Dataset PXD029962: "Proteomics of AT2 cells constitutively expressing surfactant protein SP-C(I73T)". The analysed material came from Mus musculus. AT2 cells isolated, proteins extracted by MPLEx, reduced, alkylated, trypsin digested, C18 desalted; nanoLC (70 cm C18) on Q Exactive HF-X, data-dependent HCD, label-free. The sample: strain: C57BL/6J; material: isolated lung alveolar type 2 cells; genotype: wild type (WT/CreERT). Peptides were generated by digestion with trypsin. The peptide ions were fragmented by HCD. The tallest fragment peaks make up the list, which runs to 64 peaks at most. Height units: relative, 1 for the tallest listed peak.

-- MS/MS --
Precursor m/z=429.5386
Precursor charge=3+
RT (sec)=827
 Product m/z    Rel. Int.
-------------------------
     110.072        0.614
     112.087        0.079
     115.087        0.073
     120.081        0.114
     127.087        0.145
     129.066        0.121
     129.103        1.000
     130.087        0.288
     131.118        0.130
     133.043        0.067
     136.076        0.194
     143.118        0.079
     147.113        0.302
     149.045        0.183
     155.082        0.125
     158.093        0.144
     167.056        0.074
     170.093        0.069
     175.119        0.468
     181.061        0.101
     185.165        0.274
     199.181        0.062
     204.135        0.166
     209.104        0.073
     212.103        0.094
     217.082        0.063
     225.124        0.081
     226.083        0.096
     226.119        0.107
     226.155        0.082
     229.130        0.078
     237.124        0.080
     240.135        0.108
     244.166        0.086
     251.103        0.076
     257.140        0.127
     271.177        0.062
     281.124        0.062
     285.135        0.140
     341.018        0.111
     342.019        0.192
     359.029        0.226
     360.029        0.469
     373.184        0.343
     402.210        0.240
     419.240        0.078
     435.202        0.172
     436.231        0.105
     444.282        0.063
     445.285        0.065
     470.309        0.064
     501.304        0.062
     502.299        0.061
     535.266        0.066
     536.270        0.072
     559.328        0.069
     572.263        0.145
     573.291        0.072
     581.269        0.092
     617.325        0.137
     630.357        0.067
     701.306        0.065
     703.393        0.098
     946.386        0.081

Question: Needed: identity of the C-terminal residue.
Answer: The residue is lysine (K).

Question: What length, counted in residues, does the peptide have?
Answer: The peptide has 10 residues.

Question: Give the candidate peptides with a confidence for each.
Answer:
1. VLQNMEHC[Carbamidomethyl]QK (99%)

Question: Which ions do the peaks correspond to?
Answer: 110.072 (imm(H)); 129.103 (y1-H2O); 130.087 (y1-NH3); 133.043 (imm(C(cam))); 147.113 (y1); 185.165 (a2); 435.202 (y3); 572.263 (y4); 701.306 (y5); 946.386 (y7)

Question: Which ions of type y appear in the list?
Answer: y1, y3, y4, y5 and y7.

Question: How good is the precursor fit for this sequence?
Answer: Since the calculated m/z is 429.5375, the error works out to +2.5 ppm.

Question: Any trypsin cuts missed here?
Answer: No missed cleavages.

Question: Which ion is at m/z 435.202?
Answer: The annotation at m/z 435.202 is y3, which stands for the last 3 residues (CQK), charge 1+.